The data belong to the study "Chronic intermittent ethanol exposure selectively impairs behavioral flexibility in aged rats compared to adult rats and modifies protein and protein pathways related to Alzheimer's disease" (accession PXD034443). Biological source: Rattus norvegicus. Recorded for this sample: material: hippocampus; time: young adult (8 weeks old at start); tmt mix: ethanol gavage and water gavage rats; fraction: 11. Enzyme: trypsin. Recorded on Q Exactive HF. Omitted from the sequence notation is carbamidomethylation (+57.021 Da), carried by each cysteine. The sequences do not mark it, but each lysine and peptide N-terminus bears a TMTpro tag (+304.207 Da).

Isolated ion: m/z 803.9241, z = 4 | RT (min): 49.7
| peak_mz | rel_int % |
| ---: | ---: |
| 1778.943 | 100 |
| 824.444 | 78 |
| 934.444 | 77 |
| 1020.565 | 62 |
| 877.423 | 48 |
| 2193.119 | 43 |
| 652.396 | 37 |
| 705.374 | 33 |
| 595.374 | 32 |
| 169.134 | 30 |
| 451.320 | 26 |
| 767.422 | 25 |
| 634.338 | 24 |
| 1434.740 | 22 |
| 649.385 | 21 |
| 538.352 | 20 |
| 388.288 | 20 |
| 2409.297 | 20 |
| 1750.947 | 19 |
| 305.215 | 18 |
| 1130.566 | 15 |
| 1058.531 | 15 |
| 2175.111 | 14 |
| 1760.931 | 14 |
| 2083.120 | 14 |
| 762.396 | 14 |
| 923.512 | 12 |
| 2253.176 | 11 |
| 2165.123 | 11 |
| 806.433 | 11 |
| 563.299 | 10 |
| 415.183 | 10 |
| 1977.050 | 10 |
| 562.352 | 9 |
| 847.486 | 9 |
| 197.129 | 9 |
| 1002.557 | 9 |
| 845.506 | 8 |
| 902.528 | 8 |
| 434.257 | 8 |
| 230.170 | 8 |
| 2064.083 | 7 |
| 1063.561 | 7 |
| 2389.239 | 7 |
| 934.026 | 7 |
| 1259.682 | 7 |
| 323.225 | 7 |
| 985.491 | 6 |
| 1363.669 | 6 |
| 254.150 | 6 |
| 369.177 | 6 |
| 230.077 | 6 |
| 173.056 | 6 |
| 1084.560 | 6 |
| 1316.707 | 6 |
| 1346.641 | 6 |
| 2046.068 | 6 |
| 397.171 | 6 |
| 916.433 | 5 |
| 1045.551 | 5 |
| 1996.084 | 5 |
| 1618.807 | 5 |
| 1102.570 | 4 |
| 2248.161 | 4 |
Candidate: EEAAGDGPVSEKPTSEPVGN(deam)GGSK
Probability correct: 0.99
Close rivals: none close
Modifications: deamidation on N20
Chemical formula: C118[13C]21H225N29[15N]6O50
Monoisotopic mass: 3211.6666 Da
Precursor mass error: +0.2 ppm
Explained intensity: 86%
Bonds covered: 21 of 23
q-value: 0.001
Order taken from the database: P8-V9, P13-T14
Assignments: 451.320 y1 +K, 538.352 y2 +S, 595.374 y3 +G, 652.396 y4 +G, 767.422 y5 +N(deam), 824.444 y6 +G, 923.512 y7 +V, 1020.565 y8 +P, 1434.740 y12, 934.026 y13^2 +K, 1996.084 y14 +E, 2083.120 y15 +S, 434.257 b1 +E, 563.299 b2 +E, 634.338 b3 +A, 705.374 b4 +A, 762.396 b5 +G, 877.423 b6 +D, 934.444 b7 +G, 1130.566 b9 +PV, 1346.641 b11 +SE, 1778.943 b12 +K, 1977.050 b14 +PT, 2064.083 b15 +S, 2193.119 b16 +E, 2389.239 b18 +PV, 806.433 y6-H2O, 1002.557 y8-H2O, 916.433 b7-H2O, 1760.931 b12-H2O, 2046.068 b15-H2O, 2175.111 b16-H2O, 1102.570 a9, 1750.947 a12, 2165.123 a16, 169.134 internal PV-CO, 173.056 internal GD, 197.129 internal PV, 230.077 internal GDG, 254.150 internal GPV, 369.177 internal DGPV, 415.183 internal PTSE, 562.352 internal EK, 649.385 internal SEK, 845.506 internal PVSEK, 305.215 tag ion